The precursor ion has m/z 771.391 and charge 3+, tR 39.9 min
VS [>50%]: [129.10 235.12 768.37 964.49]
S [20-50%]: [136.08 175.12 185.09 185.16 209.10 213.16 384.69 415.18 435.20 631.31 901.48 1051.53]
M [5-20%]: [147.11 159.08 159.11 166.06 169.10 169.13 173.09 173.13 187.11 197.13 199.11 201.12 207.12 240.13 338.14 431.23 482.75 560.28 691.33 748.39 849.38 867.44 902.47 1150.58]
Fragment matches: {"159.11": "int. VS-CO", "169.10": "int. VS-H2O", "169.13": "int. PV-CO", "173.13": "int. VT-CO", "175.12": "y1", "185.09": "int. SP", "185.16": "a2", "187.11": "int. VS", "197.13": "int. PV", "199.11": "int. TP", "201.12": "int. VT", "207.12": "int. PH-CO", "209.10": "int. HA", "213.16": "b2", "235.12": "int. PH", "338.14": "int. HAE", "384.69": "y6 2+", "415.18": "int. PTTD", "431.23": "y3", "435.20": "int. PHAE", "482.75": "y8 2+", "560.28": "y4", "631.31": "y5", "748.39": "b7", "768.37": "y6", "867.44": "y7", "964.49": "y8", "1051.53": "y9", "1150.58": "y10"}
Plausible peptides:
- LVTPHAEPTTDVSPVHAEQQR - 0.99
Modifications: none
Molecular formula: C99H158N30O34
Theoretical neutral mass: 2311.1557 Da
Bond coverage: 11 of 20
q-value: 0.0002
Order not shown by the fragments: L1-V2, T3-E7, P8-D11

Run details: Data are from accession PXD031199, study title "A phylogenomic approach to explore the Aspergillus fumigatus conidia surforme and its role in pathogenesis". Sample conditions: material: conidial surface peptides (trypsin shaving); medium: potato dextrose agar. The enzyme used for digestion was trypsin. Measurements were performed with Q Exactive HF as the instrument.